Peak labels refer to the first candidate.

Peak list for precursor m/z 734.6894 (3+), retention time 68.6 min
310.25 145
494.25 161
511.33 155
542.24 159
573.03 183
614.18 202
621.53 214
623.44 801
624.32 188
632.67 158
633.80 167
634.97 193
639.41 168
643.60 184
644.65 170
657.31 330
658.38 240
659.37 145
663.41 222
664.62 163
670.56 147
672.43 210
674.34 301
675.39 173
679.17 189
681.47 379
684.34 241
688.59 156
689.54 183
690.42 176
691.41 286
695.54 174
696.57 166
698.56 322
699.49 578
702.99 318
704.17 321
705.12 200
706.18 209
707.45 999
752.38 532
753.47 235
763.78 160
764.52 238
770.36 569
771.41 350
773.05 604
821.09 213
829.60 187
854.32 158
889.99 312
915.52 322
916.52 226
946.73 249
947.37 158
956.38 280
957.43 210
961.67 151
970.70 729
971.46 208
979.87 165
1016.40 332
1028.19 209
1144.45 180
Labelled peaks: 310.25 y2, 494.25 y4, 573.03 y9++, 623.44 y5 or y10++, 634.97 b11-H2O++, 657.31 b6, 752.38 y6, 753.47 y6 isotope, 770.36 b7, 771.41 b7 isotope, 773.05 y12++, 829.60 y13++, 854.32 b14++, 889.99 b15++, 915.52 y7, 916.52 y7 isotope, 946.73 b16++, 956.38 b8, 957.43 b8 isotope, 979.87 y16++, 1016.40 y8, 1028.19 b17++, 1144.45 y9
Peptide matches:
#1 GWGDQLIWTQTYEEALYK at M+1 - 0.90
Molecular formula: C103H145N23O31
Bonds covered: 13 of 17
Neutral mass: 2201.046 Da (M+1 peak)
Residues the ladder does not order: G1-W2, G3-Q5

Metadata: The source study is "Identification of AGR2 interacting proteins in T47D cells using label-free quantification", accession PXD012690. In terms of species, the sample is from Homo sapiens. Digestion: trypsin. Mass spectrometer LTQ Orbitrap Velos, fragmentation CID. Expect fragment mass errors of up to 0.5 m/z.